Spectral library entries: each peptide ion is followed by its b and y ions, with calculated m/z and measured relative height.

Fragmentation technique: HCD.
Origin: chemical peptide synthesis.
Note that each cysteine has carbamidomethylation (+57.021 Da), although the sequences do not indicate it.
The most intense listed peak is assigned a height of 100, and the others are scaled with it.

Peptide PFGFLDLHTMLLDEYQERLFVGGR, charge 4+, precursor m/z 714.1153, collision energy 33
963.991: 100 (y16++)
870.444: 86 (y22+++)
677.329: 79 (b6)
677.349: 79 (y11++)
913.467: 70 (y15++)
245.128: 63 (b2)
919.467: 56 (y23+++)
791.405: 45 (y13++)
847.947: 41 (y14++)
1032.520: 34 (y17++)
734.863: 34 (y12++)
514.764: 30 (b9++)
726.377: 29 (y18+++)
612.828: 25 (y10++)
802.414: 22 (y20+++)
688.683: 22 (y17+++)
302.150: 21 (b3)
464.240: 19 (b8++)
175.119: 18 (y1)
851.437: 17 (y21+++)
580.284: 15 (b10++)
449.218: 12 (b4)
790.413: 11 (b7)
693.368: 10 (b12++)
402.746: 8 (y7++)
562.302: 7 (b5)
535.299: 7 (y5)
764.720: 7 (y19+++)
289.162: 6 (y3)
648.383: 4 (y6)

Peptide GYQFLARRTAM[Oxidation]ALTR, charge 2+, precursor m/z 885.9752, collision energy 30
775.933: 100 (y13++)
836.441: 19 (b7)
175.119: 12 (y1)
798.919: 8 (b14++)
460.288: 4 (y4)
779.408: 3 (y7)
992.542: 3 (b8)
349.151: 2 (b3)
935.509: 2 (y8)
609.303: 2 (b5)
857.464: 2 (y14++)
276.167: 2 (y2)
711.904: 2 (y12++)
496.219: 2 (b4)
546.309: 1 (y9++)
748.396: 1 (b13++)

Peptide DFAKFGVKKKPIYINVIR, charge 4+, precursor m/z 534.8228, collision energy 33
501.314: 100 (y4)
175.119: 67 (y1)
625.396: 50 (y16+++)
387.271: 42 (y3)
761.943: 39 (b13++)
614.398: 37 (y5)
508.298: 33 (b13+++)
263.103: 30 (b2)
288.203: 28 (y2)
777.462: 19 (y6)
545.992: 18 (b14+++)
680.411: 18 (b12++)
559.019: 15 (y14+++)
494.303: 14 (y8++)
453.943: 10 (b12+++)
987.599: 8 (y8)
334.140: 7 (b3)

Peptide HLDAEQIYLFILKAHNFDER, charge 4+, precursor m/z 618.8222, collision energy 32
694.315: 100 (b6)
695.367: 88 (y11++)
807.400: 64 (b7)
304.162: 61 (y2)
751.909: 56 (y12++)
833.441: 51 (y13++)
566.257: 45 (y4)
565.291: 39 (y9++)
888.396: 38 (y7)
621.833: 35 (y10++)
817.359: 25 (y6)
970.463: 21 (b8)
437.214: 20 (b4)
1016.491: 19 (y8)
508.749: 18 (y8++)
680.300: 16 (y5)
347.661: 16 (b6++)
251.150: 12 (b2)
1129.575: 12 (y9)
404.203: 10 (b7++)
175.119: 9 (y1)
889.983: 9 (y14++)
283.632: 7 (y4++)
463.914: 6 (y11+++)
485.735: 5 (b8++)
1083.547: 5 (b9)
366.177: 5 (b3)
444.702: 4 (y7++)
409.183: 4 (y6++)
501.609: 4 (y12+++)
419.188: 3 (y3)
555.963: 3 (y13+++)
1242.659: 3 (y10)
542.277: 2 (b9++)
1389.727: 2 (y11)
414.891: 2 (y10+++)
1230.615: 2 (b10)
954.012: 2 (y15++)

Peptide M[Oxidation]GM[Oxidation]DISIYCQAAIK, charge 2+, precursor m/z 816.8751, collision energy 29
1053.540: 100 (y9)
853.424: 59 (y7)
467.126: 45 (b4)
1281.651: 23 (y11)
147.113: 23 (y1)
690.360: 23 (y6)
966.508: 23 (y8)
352.100: 20 (b3)
1166.624: 19 (y10)
205.064: 18 (b2)
402.271: 18 (y4)
331.234: 17 (y3)
580.211: 17 (b5)
260.197: 11 (y2)
530.330: 9 (y5)
667.243: 6 (b6)
780.327: 4 (b7)
1485.708: 3 (y13)
1428.686: 3 (y12)
943.390: 3 (b8)

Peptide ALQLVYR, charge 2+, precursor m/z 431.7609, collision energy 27
678.393: 100 (y5)
550.335: 81 (y4)
437.251: 38 (y3)
185.128: 29 (b2)
338.182: 29 (y2)
313.187: 21 (b3)
175.119: 10 (y1)
339.700: 10 (y5++)
396.242: 5 (y6++)
426.271: 4 (b4)
791.477: 2 (y6)
525.340: 1 (b5)
275.671: 1 (y4++)

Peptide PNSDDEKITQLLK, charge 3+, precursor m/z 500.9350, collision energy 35
147.113: 100 (y1)
602.387: 53 (y5)
645.351: 45 (y11++)
702.372: 42 (y12++)
260.197: 40 (y2)
715.471: 36 (y6)
212.103: 31 (b2)
529.189: 27 (b5)
601.835: 15 (y10++)
373.281: 14 (y3)
414.162: 13 (b4)
486.808: 11 (y8++)
422.287: 10 (y7++)
658.231: 9 (b6)
299.135: 8 (b3)
544.322: 8 (y9++)
187.144: 8 (y3++)
564.762: 7 (b10++)
786.326: 6 (b7)

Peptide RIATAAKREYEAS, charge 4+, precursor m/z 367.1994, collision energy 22
454.249: 100 (b12+++)
430.570: 47 (b11+++)
106.050: 46 (y1)
645.352: 27 (b11++)
341.230: 23 (b3)
513.314: 20 (b5)
442.277: 15 (b4)
270.192: 15 (b2)
499.299: 7 (b9++)
387.556: 6 (b10+++)
584.352: 5 (b6)
563.280: 5 (y10++)
512.757: 5 (y9++)
580.830: 5 (b10++)
177.087: 4 (y2)
434.777: 3 (b8++)
477.238: 2 (y8++)
437.230: 2 (y12+++)
342.173: 1 (y9+++)

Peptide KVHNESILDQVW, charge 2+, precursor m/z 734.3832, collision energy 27
582.804: 100 (b10++)
632.338: 55 (b11++)
1164.601: 37 (b10)
518.775: 26 (b9++)
1036.542: 23 (b9)
205.097: 22 (y1)
304.166: 20 (y2)
1263.669: 18 (b11)
921.515: 18 (b8)
808.431: 17 (b7)
461.261: 11 (b8++)
365.230: 6 (b3)
608.315: 5 (b5)
695.347: 4 (b6)
404.719: 4 (b7++)
432.224: 2 (y3)
228.171: 2 (b2)
479.272: 1 (b4)
1240.596: 1 (y10)
660.335: 1 (y5)
348.177: 1 (b6++)
547.251: 1 (y4)

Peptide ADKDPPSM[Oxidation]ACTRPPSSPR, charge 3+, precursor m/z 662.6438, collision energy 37
778.869: 100 (y14++)
430.193: 47 (b4)
730.343: 28 (y13++)
640.341: 24 (y6)
315.166: 8 (b3)
564.783: 8 (y10++)
187.071: 7 (b2)
770.848: 7 (b14++)
681.816: 6 (y12++)
175.119: 6 (y1)
272.172: 4 (y2)
638.300: 4 (y11++)
359.204: 4 (y3)
836.383: 3 (y15++)
1714.752: 2 (b16)

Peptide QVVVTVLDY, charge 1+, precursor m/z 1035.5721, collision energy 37
228.134: 100 (b2)
327.203: 76 (b3)
426.271: 10 (b4)
527.319: 6 (b5)
297.108: 6 (y2)
182.081: 4 (y1)
626.387: 1 (b6)

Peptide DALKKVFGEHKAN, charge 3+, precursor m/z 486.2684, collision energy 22
579.325: 100 (y10++)
635.867: 93 (y11++)
662.872: 83 (b12++)
133.061: 67 (y1)
627.354: 65 (b11++)
187.071: 50 (b2)
515.277: 47 (y9++)
469.252: 38 (y4)
401.696: 30 (y7++)
204.098: 24 (y2)
655.316: 23 (y6)
300.155: 19 (b3)
235.130: 16 (y4++)
328.162: 14 (y6++)
401.745: 13 (b7++)
494.777: 13 (b9++)
563.306: 12 (b10++)
655.414: 9 (b6)
598.294: 9 (y5)
332.193: 8 (y3)
328.211: 7 (b6++)

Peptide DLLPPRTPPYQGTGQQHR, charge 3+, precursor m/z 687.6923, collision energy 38
860.437: 100 (y15++)
229.118: 76 (b2)
175.119: 49 (y1)
783.386: 45 (y7)
811.911: 29 (y14++)
1268.613: 19 (y11)
625.316: 17 (y5)
911.444: 15 (y8)
916.979: 11 (y16++)
312.178: 10 (y2)
726.364: 10 (y6)
634.810: 9 (y11++)
793.457: 8 (b7)
763.385: 7 (y13++)
1171.560: 7 (y10)
440.236: 6 (y3)
1369.661: 5 (y12)
1074.508: 5 (y9)
342.202: 5 (b3)
568.295: 5 (y4)
1150.625: 4 (b10)
586.284: 3 (y10++)
363.686: 2 (y6++)

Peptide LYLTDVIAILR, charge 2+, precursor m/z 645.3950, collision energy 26
1013.635: 100 (y9)
277.155: 100 (b2)
900.551: 89 (y8)
799.504: 51 (y7)
585.408: 46 (y5)
684.477: 40 (y6)
472.324: 36 (y4)
175.119: 19 (y1)
491.286: 19 (b4)
390.239: 18 (b3)
507.321: 15 (y9++)
606.313: 15 (b5)
1176.699: 13 (y10)
288.203: 13 (y2)
588.853: 12 (y10++)
401.287: 11 (y3)
705.382: 10 (b6)